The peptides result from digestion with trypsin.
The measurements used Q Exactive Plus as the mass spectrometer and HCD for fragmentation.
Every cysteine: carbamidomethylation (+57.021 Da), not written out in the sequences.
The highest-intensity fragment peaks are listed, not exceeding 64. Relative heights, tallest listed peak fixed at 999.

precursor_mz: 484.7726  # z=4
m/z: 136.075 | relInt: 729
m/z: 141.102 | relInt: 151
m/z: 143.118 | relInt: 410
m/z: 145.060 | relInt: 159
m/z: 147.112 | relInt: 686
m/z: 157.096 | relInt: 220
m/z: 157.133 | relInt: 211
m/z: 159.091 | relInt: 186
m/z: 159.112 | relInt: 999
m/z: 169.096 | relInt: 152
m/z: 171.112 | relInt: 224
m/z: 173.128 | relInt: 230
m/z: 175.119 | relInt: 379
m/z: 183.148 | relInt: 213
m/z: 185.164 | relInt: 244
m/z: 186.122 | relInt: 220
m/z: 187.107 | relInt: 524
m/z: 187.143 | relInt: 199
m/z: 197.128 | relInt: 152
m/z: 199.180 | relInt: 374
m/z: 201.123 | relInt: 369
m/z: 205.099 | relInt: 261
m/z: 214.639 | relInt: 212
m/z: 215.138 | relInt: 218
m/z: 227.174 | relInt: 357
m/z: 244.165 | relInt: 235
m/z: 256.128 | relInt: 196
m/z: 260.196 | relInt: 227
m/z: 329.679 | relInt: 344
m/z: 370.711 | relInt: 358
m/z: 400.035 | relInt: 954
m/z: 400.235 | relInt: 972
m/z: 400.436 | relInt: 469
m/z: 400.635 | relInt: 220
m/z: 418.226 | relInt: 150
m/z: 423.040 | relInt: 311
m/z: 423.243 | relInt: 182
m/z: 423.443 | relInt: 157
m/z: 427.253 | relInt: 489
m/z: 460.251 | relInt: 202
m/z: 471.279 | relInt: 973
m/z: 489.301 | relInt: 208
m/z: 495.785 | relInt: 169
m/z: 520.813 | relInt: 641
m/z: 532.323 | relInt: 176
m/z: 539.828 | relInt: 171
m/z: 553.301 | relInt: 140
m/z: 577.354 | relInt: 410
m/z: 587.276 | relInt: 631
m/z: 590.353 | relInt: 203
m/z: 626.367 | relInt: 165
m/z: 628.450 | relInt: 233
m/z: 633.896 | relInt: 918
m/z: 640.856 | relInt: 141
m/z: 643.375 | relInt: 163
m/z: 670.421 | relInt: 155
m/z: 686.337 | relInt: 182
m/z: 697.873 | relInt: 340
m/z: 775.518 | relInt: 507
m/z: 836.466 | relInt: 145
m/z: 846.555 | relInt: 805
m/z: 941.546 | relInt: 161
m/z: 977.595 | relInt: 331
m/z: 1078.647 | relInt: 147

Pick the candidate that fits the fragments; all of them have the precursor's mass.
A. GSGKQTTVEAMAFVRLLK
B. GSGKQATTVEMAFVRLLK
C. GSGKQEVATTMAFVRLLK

Choose C, GSGKQEVATTMAFVRLLK. Matching the b and y ions to the spectrum gives 9 for A, 9 for B and 14 for C.

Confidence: confident
Fragment annotation: 145.06 b2 | 147.11 y1 | 187.14 y3++ | 260.20 y2 | 489.30 y8++ | 539.83 y9++ | 587.28 b6 | 590.35 y10++ | 628.45 y5 | 686.34 b7 | 775.52 y6 | 846.56 y7 | 977.60 y8 | 1078.65 y9